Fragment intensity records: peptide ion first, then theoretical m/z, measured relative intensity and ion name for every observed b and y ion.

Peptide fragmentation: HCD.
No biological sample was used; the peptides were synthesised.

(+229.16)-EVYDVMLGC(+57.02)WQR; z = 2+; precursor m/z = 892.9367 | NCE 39
(175.119,39%) y1
(359.213,93%) b1
(458.281,52%) b2
(621.345,14%) b3
(706.309,15%) y5
(736.371,100%) b4
(819.393,10%) y6
(835.440,53%) b5
(950.434,14%) y7
(966.480,46%) b6
(1049.502,78%) y8
(1079.564,18%) b7
(1136.586,8%) b8
(1164.529,14%) y9
(1327.592,22%) y10
(1426.661,26%) y11

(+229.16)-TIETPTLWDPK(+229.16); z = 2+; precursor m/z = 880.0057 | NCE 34
(331.218,7%) b1
(376.276,6%) y1
(444.302,6%) b2
(473.328,100%) y2
(573.345,14%) b3
(588.355,4%) y3
(674.392,16%) b4
(774.435,2%) y4
(872.493,5%) b6
(985.577,6%) b7
(1085.619,6%) y7
(1171.656,2%) b8
(1186.667,3%) y8
(1286.683,36%) b9

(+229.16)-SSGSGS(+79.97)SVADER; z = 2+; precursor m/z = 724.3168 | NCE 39
(175.119,32%) y1
(304.162,100%) y2
(317.202,8%) b1
(404.234,5%) b2
(419.188,2%) y3
(461.256,5%) b3
(490.226,3%) y4
(548.288,5%) b4
(589.294,2%) y5
(605.309,6%) b5
(676.326,5%) y6

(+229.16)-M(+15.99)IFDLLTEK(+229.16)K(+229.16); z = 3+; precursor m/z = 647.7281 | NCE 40
(367.270,44%) y2(2+)
(376.276,60%) y1
(377.206,29%) b1
(431.792,28%) y3(2+)
(482.316,39%) y4(2+)
(490.290,11%) b2
(538.858,27%) y5(2+)
(595.400,100%) y6(2+)
(637.358,3%) b3
(652.913,21%) y7(2+)
(726.447,43%) y8(2+)
(733.534,21%) y2
(752.385,19%) b4
(782.989,36%) y9(2+)
(865.469,6%) b5
(963.624,44%) y4
(978.553,2%) b6
(1076.708,21%) y5
(1189.792,7%) y6
(1304.819,9%) y7
(1451.887,6%) y8

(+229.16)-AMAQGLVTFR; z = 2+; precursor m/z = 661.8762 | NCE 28
(175.119,100%) y1
(301.207,99%) b1
(322.187,17%) y2
(423.235,20%) y3
(432.248,55%) b2
(503.285,39%) b3
(522.303,9%) y4
(631.344,40%) b4
(688.365,48%) b5
(692.409,32%) y6
(801.449,63%) b6
(820.468,24%) y7
(891.505,32%) y8
(900.517,58%) b7
(1001.565,20%) b8
(1022.545,47%) y9
(1148.634,12%) b9

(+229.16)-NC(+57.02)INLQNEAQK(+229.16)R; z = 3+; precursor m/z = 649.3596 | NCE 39
(175.119,75%) y1
(266.692,7%) y2(2+)
(330.721,4%) y3(2+)
(344.213,56%) b1
(366.240,65%) y4(2+)
(430.761,10%) y5(2+)
(487.783,9%) y6(2+)
(504.244,91%) b2
(532.377,6%) y2
(551.812,9%) y7(2+)
(608.354,8%) y8(2+)
(617.328,57%) b3
(660.435,7%) y3
(665.375,15%) y9(2+)
(721.917,10%) y10(2+)
(731.371,100%) b4
(801.933,14%) y11(2+)
(844.455,36%) b5
(886.480,36%) b11(2+)
(972.513,10%) b6
(974.558,17%) y6
(1102.617,8%) y7
(1329.744,8%) y9

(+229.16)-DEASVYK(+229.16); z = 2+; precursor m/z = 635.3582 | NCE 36
(345.197,69%) b1
(376.276,100%) y1
(474.240,69%) b2
(539.339,89%) y2
(545.277,62%) b3
(632.309,67%) b4
(638.407,38%) y3
(725.440,63%) y4
(731.377,78%) b5
(796.477,64%) y5
(894.441,44%) b6
(925.519,48%) y6

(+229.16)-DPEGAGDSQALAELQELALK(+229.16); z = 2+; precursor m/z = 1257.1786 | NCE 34
(345.197,100%) b1
(376.276,64%) y1
(489.360,35%) y2
(560.397,34%) y3
(571.292,28%) b3
(628.314,9%) b4
(673.481,24%) y4
(699.351,13%) b5
(756.373,9%) b6
(802.524,20%) y5
(871.399,59%) b7
(930.582,22%) y6
(1043.666,18%) y7
(1085.084,15%) y19(2+)
(1086.490,20%) b9
(1157.527,24%) b10
(1172.709,14%) y8
(1243.746,26%) y9
(1270.611,23%) b11
(1341.648,7%) b12
(1356.830,10%) y10
(1427.867,14%) y11
(1470.691,18%) b13
(1583.775,6%) b14
(1642.958,17%) y13

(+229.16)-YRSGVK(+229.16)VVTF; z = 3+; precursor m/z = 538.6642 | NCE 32
(166.086,63%) y1
(267.134,100%) y2
(275.171,26%) b2(2+)
(318.687,16%) b3(2+)
(347.198,11%) b4(2+)
(366.202,5%) y3
(533.329,32%) y8(2+)
(575.361,32%) b6(2+)
(624.895,79%) b7(2+)
(674.429,74%) b8(2+)
(724.953,21%) b9(2+)
(822.529,11%) y5
(978.619,11%) y7
(1065.651,5%) y8

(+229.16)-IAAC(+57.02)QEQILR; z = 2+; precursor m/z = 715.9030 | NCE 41
(175.119,100%) y1
(288.203,16%) y2
(343.254,60%) b1
(401.287,10%) y3
(414.291,62%) b2
(485.328,72%) b3
(529.346,35%) y4
(645.359,50%) b4
(658.388,7%) y5
(773.418,36%) b5
(786.447,10%) y6
(902.460,44%) b6
(946.477,9%) y7
(1017.515,19%) y8
(1030.519,25%) b7
(1088.552,46%) y9

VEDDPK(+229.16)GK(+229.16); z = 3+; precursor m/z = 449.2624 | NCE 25
(229.118,25%) b2
(344.145,5%) b3
(376.276,6%) y1
(395.781,6%) y3(2+)
(433.297,8%) y2
(444.308,93%) y4(2+)
(457.245,1%) b6(2+)
(459.172,6%) b4
(501.821,23%) y5(2+)
(559.335,100%) y6(2+)
(623.856,38%) y7(2+)